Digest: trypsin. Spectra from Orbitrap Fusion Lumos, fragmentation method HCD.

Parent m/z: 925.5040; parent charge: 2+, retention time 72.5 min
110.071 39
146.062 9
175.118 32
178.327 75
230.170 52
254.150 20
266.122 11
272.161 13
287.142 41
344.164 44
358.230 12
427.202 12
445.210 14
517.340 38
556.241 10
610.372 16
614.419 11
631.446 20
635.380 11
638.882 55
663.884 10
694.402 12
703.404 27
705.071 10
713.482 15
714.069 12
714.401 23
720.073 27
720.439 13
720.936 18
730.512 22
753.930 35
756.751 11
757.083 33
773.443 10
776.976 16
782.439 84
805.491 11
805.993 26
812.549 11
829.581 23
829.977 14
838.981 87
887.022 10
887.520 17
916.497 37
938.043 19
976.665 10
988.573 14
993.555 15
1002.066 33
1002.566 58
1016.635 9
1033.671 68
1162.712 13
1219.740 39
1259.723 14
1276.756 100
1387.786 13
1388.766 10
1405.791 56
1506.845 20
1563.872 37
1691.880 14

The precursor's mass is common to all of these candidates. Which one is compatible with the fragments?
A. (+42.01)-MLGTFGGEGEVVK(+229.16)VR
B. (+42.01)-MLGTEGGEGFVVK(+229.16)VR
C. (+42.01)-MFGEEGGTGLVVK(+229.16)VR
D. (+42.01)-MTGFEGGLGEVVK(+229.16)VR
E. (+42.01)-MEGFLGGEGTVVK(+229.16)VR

Option B, (+42.01)-MLGTEGGEGFVVK(+229.16)VR.

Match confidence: secure
Peaks accounted for: 146.06 a1, 175.12 y1, 230.17 intact tag, 254.15 int. LGT-H2O, 272.16 int. LGT, 287.14 b2, 344.16 b3, 427.20 b4-H2O, 445.21 b4, 517.34 y7²⁺, 556.24 b5-H2O, 610.37 y9²⁺, 614.42 y3-NH3, 631.45 y3, 638.88 y10²⁺, 694.40 y11-H2O²⁺, 703.40 y11²⁺, 713.48 y4-NH3, 730.51 y4, 753.93 y12²⁺, 782.44 y13²⁺, 812.55 y5-NH3, 829.58 y5, 829.98 y14-H2O²⁺, 838.98 y14²⁺, 916.50 precursor-H2O²⁺, 1033.67 y7, 1162.71 y8, 1219.74 y9, 1259.72 y10-NH3, 1276.76 y10, 1387.79 y11-H2O, 1388.77 y11-NH3, 1405.79 y11, 1506.85 y12, 1563.87 y13